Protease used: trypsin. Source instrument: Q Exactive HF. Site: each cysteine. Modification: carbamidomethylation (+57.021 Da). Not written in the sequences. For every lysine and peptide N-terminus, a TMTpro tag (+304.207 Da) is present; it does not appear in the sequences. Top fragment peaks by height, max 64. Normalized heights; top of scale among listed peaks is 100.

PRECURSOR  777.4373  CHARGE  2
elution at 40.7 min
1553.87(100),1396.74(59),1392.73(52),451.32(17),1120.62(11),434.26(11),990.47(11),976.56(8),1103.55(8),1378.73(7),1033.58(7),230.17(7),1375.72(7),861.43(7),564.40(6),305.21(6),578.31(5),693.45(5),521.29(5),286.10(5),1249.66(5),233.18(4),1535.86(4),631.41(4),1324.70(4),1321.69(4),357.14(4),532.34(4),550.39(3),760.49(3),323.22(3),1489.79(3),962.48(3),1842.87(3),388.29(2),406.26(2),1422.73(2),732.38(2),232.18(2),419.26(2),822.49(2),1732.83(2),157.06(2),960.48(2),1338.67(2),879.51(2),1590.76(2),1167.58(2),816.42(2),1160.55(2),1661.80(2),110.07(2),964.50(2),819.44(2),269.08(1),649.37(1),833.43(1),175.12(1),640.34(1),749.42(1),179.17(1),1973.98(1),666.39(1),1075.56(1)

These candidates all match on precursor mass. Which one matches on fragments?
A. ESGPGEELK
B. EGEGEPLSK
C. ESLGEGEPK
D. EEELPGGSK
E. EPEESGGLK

Choice A, ESGPGEELK. Compare the matched b and y ions: 15 for A, 4 for B, 6 for C, 4 for D and 6 for E.

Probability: 0.99
Peak labels: 1553.87 is precursor; 451.32 is y(1); 1120.62 is y(8); 434.26 is b(1); 990.47 is b(7); 976.56 is y(6); 1103.55 is b(8); 1033.58 is y(7); 861.43 is b(6); 564.40 is y(2); 305.21 is tag ion; 578.31 is b(3); 693.45 is y(3); 521.29 is b(2); 962.48 is a(7); 406.26 is a(1); 732.38 is b(5); 822.49 is y(4); 879.51 is y(5); 833.43 is a(6); 1075.56 is a(8)